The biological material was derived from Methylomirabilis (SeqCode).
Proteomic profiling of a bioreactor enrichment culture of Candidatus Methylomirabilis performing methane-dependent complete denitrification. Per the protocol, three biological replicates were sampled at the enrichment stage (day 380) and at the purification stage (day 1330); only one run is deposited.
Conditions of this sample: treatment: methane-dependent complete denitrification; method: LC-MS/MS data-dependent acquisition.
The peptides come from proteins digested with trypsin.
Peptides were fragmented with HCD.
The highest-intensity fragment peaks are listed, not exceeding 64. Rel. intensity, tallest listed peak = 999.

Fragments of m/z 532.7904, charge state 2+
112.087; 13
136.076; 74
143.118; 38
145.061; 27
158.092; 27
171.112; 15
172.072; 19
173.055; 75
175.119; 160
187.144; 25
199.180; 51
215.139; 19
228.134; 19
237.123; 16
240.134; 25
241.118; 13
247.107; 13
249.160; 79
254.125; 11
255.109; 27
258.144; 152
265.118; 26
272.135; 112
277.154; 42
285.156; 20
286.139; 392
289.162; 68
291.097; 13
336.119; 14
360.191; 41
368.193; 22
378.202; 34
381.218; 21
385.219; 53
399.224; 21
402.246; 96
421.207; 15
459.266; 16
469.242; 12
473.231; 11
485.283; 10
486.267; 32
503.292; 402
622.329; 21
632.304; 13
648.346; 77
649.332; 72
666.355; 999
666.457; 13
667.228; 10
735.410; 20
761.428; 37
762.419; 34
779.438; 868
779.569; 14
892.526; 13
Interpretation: N[+0.9840]GIIYTLNR
Probability correct: 99%
Modified residues: deamidation on N1; Formula: C47H77N13O15; Calculated mass: 1063.5662 Da; Intensity explained: 92%; Bond coverage: 7 of 8; Protein: Methanol dehydrogenase large subunit (MxaF1) (mxaF, D5MI78); Residues: 355-363; Precursor neutral mass: 1063.566 Da; Order not fixed by the main ion series: N1-G2
Assigned peaks: 175.119 (y1) | 289.162 (y2) | 402.246 (y3) | 503.292 (y4) | 666.355 (y5) | 779.438 (y6) | 892.526 (y7) | 173.055 (b2) | 286.139 (b3) | 399.224 (b4) | 158.092 (y1-NH3) | 272.135 (y2-NH3) | 385.219 (y3-NH3) | 485.283 (y4-H2O) | 486.267 (y4-NH3) | 648.346 (y5-H2O) | 649.332 (y5-NH3) | 761.428 (y6-H2O) | 762.419 (y6-NH3) | 145.061 (a2) | 258.144 (a3) | 143.118 (internal-GI-CO) | 171.112 (internal-GI) | 187.144 (internal-TL-CO) | 215.139 (internal-TL) | 228.134 (internal-LN) | 237.123 (internal-YT-CO) | 247.107 (internal-YT-H2O) | 249.160 (internal-IY-CO) | 265.118 (internal-YT) | 277.154 (internal-IY) | 360.191 (internal-IYT-H2O) | 378.202 (internal-IYT) | 112.087 (immonium R-NH3) | 136.076 (immonium Y)